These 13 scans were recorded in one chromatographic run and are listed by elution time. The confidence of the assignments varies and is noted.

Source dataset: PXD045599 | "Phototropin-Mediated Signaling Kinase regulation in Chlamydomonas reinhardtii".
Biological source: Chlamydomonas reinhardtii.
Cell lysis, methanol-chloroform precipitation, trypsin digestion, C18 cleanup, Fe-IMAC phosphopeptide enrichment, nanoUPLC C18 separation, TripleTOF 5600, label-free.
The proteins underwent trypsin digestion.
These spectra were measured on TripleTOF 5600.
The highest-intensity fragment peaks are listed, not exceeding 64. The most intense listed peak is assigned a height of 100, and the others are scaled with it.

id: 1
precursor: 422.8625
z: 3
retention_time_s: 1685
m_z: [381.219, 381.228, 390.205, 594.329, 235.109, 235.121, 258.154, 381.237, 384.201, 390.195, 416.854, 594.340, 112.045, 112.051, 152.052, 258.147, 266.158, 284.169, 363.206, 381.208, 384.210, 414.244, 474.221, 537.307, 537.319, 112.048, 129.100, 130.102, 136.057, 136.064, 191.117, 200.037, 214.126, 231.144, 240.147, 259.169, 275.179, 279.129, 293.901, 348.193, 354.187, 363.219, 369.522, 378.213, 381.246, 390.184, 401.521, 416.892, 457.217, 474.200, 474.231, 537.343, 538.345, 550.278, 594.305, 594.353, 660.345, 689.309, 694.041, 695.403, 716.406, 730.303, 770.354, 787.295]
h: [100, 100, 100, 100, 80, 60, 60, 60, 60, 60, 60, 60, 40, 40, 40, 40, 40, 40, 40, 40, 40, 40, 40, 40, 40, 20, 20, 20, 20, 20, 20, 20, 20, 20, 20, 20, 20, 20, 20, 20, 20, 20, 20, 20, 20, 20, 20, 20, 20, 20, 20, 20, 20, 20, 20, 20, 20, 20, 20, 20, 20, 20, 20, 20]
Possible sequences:
1) RTS[Phospho]M[Oxidation]TGGVPHK, moderate
2) RT[Phospho]SM[Oxidation]TGGVPHK, very low
3) RTSM[Oxidation]T[Phospho]GGVPHK, very low
Same sequence; the site is what is uncertain.
Protein: Protein phosphatase inhibitor 2 (CHLRE_04g217450v5, A0A2K3DTD2) | Protein positions: 145-155
Marked peaks, assuming the first: y3 = 381.228 | prec-H3PO4+++ = 390.205 | b2 = 258.154 | prec-H2O+++ = 416.854 | y6 = 594.340 | y2 = 284.169 | b4-H3PO4 = 474.221 | y5 = 537.319 | y3++ = 191.117 | b2-H2O = 240.147 | y7++ = 348.193 | y3-H2O = 363.219 | b7-H3PO4 = 689.309 | b7 = 787.295

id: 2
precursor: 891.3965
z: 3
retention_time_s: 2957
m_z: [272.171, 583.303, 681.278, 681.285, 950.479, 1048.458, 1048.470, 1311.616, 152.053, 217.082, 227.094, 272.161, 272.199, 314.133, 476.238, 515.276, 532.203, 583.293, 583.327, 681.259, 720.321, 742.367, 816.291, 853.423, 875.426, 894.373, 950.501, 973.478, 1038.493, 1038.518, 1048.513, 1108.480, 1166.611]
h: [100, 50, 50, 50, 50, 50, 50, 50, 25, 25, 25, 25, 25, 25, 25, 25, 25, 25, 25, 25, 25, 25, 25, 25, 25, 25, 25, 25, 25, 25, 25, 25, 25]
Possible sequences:
1) KEGSLSGTDYSEGPESPGNVGANS[Phospho]PR, high
Modifications: phosphorylation on S24 | Precursor error: +10.4 ppm | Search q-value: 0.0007 | Protein: Protein kinase domain-containing protein (CHLRE_02g113600v5, A0A2K3E377) | Protein positions: 19-44
Marked peaks: y2 = 272.171 | y6 = 681.278 | y13++ = 681.285 | y10-H3PO4 = 950.479 | y10 = 1048.458 | int(TD) = 217.082 | int(PES) = 314.133 | b5 = 515.276 | y6-H3PO4 = 583.293 | b8-H2O = 742.367 | y9-H3PO4 = 853.423 | b9 = 875.426 | y8 = 894.373 | b10 = 1038.493 | b11-NH3 = 1108.480

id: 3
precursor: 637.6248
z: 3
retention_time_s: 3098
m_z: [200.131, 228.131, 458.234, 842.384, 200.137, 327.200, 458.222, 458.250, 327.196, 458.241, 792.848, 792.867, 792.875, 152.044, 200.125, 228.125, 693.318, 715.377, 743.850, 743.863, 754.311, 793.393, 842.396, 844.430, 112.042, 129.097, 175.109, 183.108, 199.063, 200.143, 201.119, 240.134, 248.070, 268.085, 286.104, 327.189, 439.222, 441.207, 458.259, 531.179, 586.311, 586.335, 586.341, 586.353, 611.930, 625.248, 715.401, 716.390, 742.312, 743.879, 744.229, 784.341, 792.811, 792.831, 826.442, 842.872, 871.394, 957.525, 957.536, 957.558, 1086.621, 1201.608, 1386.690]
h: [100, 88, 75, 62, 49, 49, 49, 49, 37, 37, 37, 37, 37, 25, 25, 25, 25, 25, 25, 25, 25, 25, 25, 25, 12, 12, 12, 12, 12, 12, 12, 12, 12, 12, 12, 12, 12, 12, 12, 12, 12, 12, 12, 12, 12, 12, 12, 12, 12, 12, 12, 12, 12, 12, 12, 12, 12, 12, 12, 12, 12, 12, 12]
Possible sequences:
1) NLVTDS[Phospho]EDLEEKPGER, high
Modifications: phosphorylation on S6 | Precursor error: +11.5 ppm | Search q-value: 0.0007 | Protein: Bacterial surface antigen (D15) domain-containing protein (CHLRE_03g175200v5, A8IE32) | Protein positions: 142-157
Marked peaks: b2 = 228.131 | y4 = 458.234 | a2 = 200.137 | b3 = 327.200 | y12-H3PO4++ = 693.318 | y6 = 715.377 | y13-H3PO4++ = 743.850 | y7 = 844.430 | y4-NH3 = 441.207 | y5 = 586.335 | y12++ = 742.312 | y13++ = 792.831 | y8 = 957.525

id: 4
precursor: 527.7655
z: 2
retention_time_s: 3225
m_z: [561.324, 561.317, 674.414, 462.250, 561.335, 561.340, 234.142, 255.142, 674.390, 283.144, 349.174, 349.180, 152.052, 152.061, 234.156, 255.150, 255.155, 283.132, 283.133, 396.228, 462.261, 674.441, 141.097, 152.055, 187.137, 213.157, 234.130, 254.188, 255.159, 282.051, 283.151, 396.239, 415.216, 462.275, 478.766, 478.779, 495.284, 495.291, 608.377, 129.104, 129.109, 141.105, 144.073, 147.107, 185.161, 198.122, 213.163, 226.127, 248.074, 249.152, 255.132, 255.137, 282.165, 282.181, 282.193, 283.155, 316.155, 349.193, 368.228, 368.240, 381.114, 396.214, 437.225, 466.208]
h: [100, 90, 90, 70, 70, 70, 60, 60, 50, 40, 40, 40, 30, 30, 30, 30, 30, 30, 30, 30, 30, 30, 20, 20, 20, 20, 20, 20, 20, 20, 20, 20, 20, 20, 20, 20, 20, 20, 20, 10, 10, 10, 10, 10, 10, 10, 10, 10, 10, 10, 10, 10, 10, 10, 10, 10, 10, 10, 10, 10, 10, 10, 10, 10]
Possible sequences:
1) GGS[Phospho]VIVIDSK, very high
Modifications: phosphorylation on S3 | Precursor error: +5.4 ppm | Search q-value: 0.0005 | Protein: Thioredoxin H-type (TRXH, P80028) | Protein positions: 2-11
Marked peaks: y5 = 561.324 | y6 = 674.414 | y2 = 234.142 | b4-H3PO4 = 283.144 | y3 = 349.174 | b5-H3PO4 = 396.228 | y4 = 462.261 | b3 = 282.051 | prec-H3PO4++ = 478.779 | b6-H3PO4 = 495.291 | b7-H3PO4 = 608.377 | y1-H2O = 129.104 | b4 = 381.114

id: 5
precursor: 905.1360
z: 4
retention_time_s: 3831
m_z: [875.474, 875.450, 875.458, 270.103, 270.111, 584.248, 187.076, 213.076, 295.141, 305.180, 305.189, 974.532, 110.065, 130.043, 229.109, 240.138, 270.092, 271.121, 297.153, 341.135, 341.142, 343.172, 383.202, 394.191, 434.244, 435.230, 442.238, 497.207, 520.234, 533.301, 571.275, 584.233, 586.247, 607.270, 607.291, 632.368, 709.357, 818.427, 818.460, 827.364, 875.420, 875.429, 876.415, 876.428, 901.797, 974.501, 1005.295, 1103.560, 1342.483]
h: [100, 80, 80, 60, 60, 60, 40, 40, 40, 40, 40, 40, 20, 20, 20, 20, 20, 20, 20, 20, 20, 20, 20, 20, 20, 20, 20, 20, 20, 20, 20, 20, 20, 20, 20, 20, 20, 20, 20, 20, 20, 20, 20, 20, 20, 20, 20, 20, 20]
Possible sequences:
1) AAGGHNVGYES[Phospho]DDS[Phospho]NAGQGLPDGAGGEVGGEVVESAK, very low
2) AAGGHNVGY[Phospho]ES[Phospho]DDSNAGQGLPDGAGGEVGGEVVESAK, very low
3) AAGGHNVGY[Phospho]ESDDS[Phospho]NAGQGLPDGAGGEVGGEVVESAK, very low
Same sequence; the site is what is uncertain.
Protein: Lupus La protein (CHLRE_17g724200v5, A0A2K3CQH8) | Protein positions: 202-238
Marked peaks, assuming the first: y9 = 875.450 | int(PDG) = 270.111 | b7-H2O++ = 295.141 | y3 = 305.180 | b5 = 394.191 | y5 = 533.301 | b7 = 607.291 | y6 = 632.368 | y8 = 818.427 | b9 = 827.364 | y10 = 974.501 | y11 = 1103.560

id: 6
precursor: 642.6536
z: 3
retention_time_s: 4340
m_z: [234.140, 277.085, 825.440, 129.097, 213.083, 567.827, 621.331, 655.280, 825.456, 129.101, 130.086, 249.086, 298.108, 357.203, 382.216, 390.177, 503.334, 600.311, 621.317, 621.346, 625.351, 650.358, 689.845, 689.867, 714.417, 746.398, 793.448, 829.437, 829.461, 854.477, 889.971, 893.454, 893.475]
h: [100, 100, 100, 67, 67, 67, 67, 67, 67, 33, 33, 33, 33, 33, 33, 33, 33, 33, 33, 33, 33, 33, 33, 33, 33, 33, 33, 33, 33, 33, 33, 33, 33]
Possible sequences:
1) M[Oxidation]ESALEDLKDAGM[Oxidation]GLVSK, high
Modifications: oxidation on M1 and oxidation on M13 | Precursor error: +13.9 ppm | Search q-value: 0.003 | Protein: Flagellar associated protein (CHLRE_14g614850v5, A0A2K3CXH6) | Protein positions: 1209-1226
Marked peaks: b2 = 277.085 | y16++ = 825.440 | y11++ = 567.827 | y1-NH3 = 130.086 | a2 = 249.086 | prec-CH4SO+++ = 621.317 | y6 = 650.358 | y13++ = 689.845 | y8-CH4SO = 714.417 | y14++ = 746.398 | y9 = 893.454

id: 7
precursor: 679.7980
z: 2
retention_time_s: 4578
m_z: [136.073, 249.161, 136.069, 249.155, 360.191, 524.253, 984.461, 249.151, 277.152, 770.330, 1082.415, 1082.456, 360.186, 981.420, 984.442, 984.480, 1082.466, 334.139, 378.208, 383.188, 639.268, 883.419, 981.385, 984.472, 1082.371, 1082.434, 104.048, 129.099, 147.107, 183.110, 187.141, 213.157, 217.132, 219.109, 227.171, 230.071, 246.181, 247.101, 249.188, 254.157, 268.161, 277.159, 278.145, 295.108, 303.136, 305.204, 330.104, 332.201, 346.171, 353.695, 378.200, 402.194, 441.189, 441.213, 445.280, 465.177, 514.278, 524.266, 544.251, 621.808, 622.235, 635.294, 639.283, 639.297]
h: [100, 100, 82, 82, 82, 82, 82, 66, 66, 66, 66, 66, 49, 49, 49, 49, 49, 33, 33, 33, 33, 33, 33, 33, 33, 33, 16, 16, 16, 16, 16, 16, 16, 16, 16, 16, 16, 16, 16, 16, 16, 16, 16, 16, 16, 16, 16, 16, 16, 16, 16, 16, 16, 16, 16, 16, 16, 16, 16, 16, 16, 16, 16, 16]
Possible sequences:
1) LYTLMDT[Phospho]YMK, very high
Modifications: phosphorylation on T7 | Precursor error: +8.5 ppm | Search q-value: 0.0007
Marked peaks: immonium Y = 136.073 | a2 = 249.161 | b3-H2O = 360.191 | y4-H3PO4 = 524.253 | y8-H3PO4 = 984.461 | b2 = 277.152 | y6-H3PO4 = 770.330 | y7-H3PO4 = 883.419 | y7 = 981.385 | y8 = 1082.434 | b3 = 378.200 | y3 = 441.213 | y4 = 622.235 | y5-H3PO4 = 639.283

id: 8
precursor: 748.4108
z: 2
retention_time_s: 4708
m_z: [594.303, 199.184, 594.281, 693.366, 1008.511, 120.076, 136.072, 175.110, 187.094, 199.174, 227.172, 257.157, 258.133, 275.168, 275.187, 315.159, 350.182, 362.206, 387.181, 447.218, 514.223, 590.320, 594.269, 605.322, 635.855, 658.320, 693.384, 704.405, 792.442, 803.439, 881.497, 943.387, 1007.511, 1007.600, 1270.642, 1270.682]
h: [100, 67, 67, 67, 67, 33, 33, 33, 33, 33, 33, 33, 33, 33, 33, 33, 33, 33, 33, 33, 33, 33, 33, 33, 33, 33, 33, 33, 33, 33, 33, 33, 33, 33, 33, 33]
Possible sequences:
1) LIYVSQVVFGDQK, very high
Modifications: none | Precursor error: -0.8 ppm | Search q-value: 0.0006 | Protein: Uncharacterized protein (CHLRE_10g452450v5, A0A2K3DB95) | Protein positions: 257-269
Marked peaks: a2 = 199.184 | y5 = 594.281 | y6 = 693.366 | b2 = 227.172 | y2 = 275.168 | y4 = 447.218 | b6 = 704.405 | y9 = 1007.511

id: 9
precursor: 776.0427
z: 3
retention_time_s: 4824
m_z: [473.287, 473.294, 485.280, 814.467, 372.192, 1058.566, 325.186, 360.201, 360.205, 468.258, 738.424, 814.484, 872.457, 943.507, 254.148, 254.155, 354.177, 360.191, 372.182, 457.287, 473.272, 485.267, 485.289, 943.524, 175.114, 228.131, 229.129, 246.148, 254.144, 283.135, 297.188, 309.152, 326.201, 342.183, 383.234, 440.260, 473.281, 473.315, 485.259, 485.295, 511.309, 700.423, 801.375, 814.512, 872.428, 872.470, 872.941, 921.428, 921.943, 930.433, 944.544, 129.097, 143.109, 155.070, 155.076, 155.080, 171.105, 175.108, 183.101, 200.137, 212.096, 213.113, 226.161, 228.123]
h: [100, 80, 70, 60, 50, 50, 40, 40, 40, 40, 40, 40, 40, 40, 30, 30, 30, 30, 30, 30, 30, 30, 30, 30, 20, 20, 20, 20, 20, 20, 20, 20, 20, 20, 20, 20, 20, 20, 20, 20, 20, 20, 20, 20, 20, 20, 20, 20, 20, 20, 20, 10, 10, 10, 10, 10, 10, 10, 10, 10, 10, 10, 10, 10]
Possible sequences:
1) SGLNIPGVAES[Phospho]YDEGGNLINAR, moderate
2) SGLNIPGVAESY[Phospho]DEGGNLINAR, very low
Same sequence; the site is what is uncertain.
Protein: Uncharacterized protein (CHLRE_16g663150v5, A8J8T6) | Protein positions: 170-191
Marked peaks, assuming the first: y8 = 814.467 | b4 = 372.192 | y3 = 360.201 | b5-NH3 = 468.258 | b8 = 738.424 | y9 = 943.507 | int(PGV) = 254.155 | b4-H2O = 354.177 | b5 = 485.267 | y2-NH3 = 229.129 | int(GGNL) = 342.183 | y4 = 473.281 | y6 = 700.423 | y17-H3PO4++ = 872.428 | y17++ = 921.428

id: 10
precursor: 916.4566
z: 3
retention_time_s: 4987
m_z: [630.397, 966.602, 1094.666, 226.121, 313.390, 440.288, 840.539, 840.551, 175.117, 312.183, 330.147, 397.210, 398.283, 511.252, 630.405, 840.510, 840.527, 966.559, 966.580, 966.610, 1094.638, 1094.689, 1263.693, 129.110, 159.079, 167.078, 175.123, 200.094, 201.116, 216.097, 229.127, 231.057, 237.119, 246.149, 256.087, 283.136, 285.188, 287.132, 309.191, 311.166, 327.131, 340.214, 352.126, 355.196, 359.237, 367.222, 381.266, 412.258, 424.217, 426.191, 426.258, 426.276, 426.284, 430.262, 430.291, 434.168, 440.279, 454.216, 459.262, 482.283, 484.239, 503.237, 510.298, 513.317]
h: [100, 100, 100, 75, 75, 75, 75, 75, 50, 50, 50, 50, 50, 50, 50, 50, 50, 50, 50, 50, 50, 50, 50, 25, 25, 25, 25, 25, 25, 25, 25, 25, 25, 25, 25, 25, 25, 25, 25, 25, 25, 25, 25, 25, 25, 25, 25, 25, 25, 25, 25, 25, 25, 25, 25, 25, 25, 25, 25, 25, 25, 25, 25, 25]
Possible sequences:
1) GAALLSEVGGGDSGGGAGAAGAGS[Phospho]PISLALAR, low
Marked peaks: y6 = 630.397 | y1 = 175.117 | y8 = 840.527 | y10-H3PO4 = 966.580 | y12-H3PO4 = 1094.638 | y2-NH3 = 229.127 | y3 = 359.237 | y8-NH3++ = 412.258 | b5 = 426.276

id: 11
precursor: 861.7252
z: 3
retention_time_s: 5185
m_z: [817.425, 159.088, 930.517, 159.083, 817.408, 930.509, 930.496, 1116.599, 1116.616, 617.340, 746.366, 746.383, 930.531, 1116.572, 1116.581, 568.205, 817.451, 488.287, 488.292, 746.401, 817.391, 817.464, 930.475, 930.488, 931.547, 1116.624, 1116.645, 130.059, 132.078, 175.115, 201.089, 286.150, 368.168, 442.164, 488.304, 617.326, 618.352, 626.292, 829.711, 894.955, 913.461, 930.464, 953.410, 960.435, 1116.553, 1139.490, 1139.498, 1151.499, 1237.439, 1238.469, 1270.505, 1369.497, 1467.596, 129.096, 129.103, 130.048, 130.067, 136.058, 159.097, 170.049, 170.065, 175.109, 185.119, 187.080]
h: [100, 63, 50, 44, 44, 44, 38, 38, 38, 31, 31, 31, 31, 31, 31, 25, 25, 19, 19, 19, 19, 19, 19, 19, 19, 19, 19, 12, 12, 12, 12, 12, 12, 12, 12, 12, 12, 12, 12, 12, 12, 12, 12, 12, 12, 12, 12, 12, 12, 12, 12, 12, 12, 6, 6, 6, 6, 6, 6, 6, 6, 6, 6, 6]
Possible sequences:
1) WPEDGINT[Phospho]EDMVWLAEEANKR, high
Modifications: phosphorylation on T8 | Precursor error: +15.0 ppm | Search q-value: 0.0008 | Protein: Uncharacterized protein (CHLRE_06g300550v5, A0A2K3DQY7) | Protein positions: 70-90
Marked peaks: y7 = 817.408 | y8 = 930.496 | y5 = 617.340 | y6 = 746.383 | y9 = 1116.581 | y4 = 488.292 | y8-NH3 = 913.461 | b10 = 1237.439 | b11-H3PO4 = 1270.505

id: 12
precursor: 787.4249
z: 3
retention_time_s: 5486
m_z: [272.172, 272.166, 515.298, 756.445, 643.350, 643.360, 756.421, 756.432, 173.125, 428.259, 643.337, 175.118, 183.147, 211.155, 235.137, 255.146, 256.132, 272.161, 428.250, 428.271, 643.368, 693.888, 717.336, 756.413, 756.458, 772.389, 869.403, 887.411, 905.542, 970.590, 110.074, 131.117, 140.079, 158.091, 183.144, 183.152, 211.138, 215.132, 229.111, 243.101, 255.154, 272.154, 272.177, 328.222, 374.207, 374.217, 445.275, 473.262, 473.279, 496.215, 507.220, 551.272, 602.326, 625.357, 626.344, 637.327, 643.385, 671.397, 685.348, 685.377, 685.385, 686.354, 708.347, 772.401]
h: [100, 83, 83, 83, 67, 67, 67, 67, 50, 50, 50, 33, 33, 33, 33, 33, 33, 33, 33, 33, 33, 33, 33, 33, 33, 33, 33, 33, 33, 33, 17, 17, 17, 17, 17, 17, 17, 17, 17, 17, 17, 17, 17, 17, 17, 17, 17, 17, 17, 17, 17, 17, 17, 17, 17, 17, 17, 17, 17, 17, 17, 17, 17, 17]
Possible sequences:
1) TVPIYVEDSTLTATLLQSGVPR, high
Modifications: none | Precursor error: -4.5 ppm | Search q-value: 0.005 | Protein: Tyrosine-protein kinase ephrin type A/B receptor-like domain-containing protein (CHLRE_16g650600v5, A8J9H7) | Protein positions: 146-167
Marked peaks: y2 = 272.172 | y6 = 643.350 | y7 = 756.432 | a2 = 173.125 | y4 = 428.259 | y1 = 175.118 | y2-NH3 = 255.146 | y1-NH3 = 158.091 | int(TLL) = 328.222 | int(PIY) = 374.207

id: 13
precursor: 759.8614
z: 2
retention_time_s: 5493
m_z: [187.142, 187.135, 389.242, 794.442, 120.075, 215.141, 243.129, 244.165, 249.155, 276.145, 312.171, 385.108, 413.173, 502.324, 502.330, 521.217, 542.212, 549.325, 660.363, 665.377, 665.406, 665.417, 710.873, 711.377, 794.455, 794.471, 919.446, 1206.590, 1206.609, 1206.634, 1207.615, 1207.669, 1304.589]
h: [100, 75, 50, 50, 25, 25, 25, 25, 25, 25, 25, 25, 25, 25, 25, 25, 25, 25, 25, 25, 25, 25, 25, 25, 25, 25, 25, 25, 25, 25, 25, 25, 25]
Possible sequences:
1) TIS[Phospho]DDLEYLIEK, high
Modifications: phosphorylation on S3 | Precursor error: +11.9 ppm | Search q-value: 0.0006 | Protein: Low-CO2 inducible protein LCIC (LciC, Q75NZ1) | Protein positions: 268-279
Marked peaks: a2 = 187.142 | y3 = 389.242 | y6 = 794.442 | b2 = 215.141 | y4 = 502.324 | y5 = 665.377 | prec-H3PO4++ = 710.873 | prec-H3PO4++ iso1 = 711.377 | y10-H3PO4 = 1206.590 | y10 = 1304.589